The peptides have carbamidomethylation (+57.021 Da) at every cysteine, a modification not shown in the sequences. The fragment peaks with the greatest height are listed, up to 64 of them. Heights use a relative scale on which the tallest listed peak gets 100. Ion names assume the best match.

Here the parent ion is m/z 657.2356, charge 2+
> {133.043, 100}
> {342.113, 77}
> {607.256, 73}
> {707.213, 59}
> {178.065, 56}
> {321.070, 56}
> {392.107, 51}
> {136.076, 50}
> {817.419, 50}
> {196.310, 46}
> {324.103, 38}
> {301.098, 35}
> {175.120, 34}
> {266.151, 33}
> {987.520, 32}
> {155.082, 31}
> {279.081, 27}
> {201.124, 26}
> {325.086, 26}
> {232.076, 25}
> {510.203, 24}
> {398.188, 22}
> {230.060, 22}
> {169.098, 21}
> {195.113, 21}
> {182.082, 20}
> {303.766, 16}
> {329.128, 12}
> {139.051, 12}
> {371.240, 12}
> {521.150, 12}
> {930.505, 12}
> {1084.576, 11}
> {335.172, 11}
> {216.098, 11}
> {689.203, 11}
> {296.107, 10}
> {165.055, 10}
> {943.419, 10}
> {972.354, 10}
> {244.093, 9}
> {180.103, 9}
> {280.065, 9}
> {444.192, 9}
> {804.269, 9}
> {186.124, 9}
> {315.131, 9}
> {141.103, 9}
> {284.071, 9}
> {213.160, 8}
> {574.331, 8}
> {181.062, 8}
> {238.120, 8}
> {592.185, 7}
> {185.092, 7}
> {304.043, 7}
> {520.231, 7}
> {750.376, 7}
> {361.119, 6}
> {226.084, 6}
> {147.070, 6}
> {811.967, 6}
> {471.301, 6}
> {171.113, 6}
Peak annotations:
mz,ion
182.08,y1
342.11,y2
510.20,y4
607.26,y5
321.07,b2
392.11,b3
521.15,b4
592.19,b5
707.21,b6
804.27,b7
972.35,b9
324.10,y2-H2O
689.20,b6-H2O
133.04,a1
266.15,internal-PPA
329.13,internal-PAC
361.12,internal-CAE
136.08,immonium Y
Call: CCAEADPPACY
Posterior probability: 0.99
Chemical formula: C52H76N14O20S3
Backbone bonds with an ion: 8 of 10
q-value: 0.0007
Protein: Albumin (ALB, P35747)
Precursor neutral mass: 1312.457 Da
Peptide ends: one end was not made by the enzyme
Order taken from the database: P8-A9

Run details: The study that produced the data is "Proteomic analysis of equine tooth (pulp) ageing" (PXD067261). Species sampled: Equus caballus. Conditions of this sample: material: dental pulp of cheek tooth; extract: guanidine hydrochloride extract. Cleavage enzyme: trypsin. Instrument used: Q Exactive HF.